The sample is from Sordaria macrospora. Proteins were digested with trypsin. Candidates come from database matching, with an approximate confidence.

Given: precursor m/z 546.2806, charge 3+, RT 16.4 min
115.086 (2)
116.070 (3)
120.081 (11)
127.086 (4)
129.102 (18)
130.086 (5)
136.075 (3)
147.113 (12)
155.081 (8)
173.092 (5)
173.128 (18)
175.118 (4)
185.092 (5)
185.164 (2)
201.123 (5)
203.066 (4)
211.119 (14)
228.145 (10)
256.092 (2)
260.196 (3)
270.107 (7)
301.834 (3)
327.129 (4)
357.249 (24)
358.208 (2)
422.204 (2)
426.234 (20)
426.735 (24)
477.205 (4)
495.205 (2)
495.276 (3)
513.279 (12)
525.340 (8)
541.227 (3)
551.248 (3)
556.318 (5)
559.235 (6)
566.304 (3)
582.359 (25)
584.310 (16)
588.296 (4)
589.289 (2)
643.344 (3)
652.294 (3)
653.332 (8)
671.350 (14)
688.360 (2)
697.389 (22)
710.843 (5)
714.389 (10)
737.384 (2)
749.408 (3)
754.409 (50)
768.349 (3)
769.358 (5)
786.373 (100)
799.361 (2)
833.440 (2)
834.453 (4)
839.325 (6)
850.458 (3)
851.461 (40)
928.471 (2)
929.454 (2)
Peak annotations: 147.113 (y1 +K); 260.196 (y2 +L); 357.249 (y3 +P); 525.340 (y5 +PA); 582.359 (y6 +G); 697.389 (y7 +N[Deamidated]); 754.409 (y8 +G); 851.461 (y9 +P); 426.234 (y9 2+); 228.145 (b2 +AR); 513.279 (b5 +PST); 584.310 (b6 +A); 671.350 (b7 +S); 786.373 (b8 +D); 129.102 (y1-H2O); 130.086 (y1-NH3); 737.384 (y8-NH3); 211.119 (b2-NH3); 566.304 (b6-H2O); 653.332 (b7-H2O); 556.318 (a6); 127.086 (internal PG-CO); 155.081 (internal PG); 173.092 (internal TA); 185.092 (internal PS); 203.066 (internal SD); 270.107 (internal DPG); 327.129 (internal PGN[Deamidated]G); 559.235 (internal PSTASD)
Potential peptides: {"ARPSTASDPGN[Deamidated]GPAPLK": "98%"}
Modified residues: deamidation on N11
Chemical formula: C69H113N21O25
Intensity explained: 75%
Backbone bonds with an ion: 12 of 16
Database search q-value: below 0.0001
Source protein: Phosphoglycerate mutase family protein (SMACR_00793, A0A8S9A2E3)
Protein's organism: Sordaria macrospora
Observed mass: 1635.820 Da
Order not fixed by the main ion series: A1-R2, P3-T5, P13-A14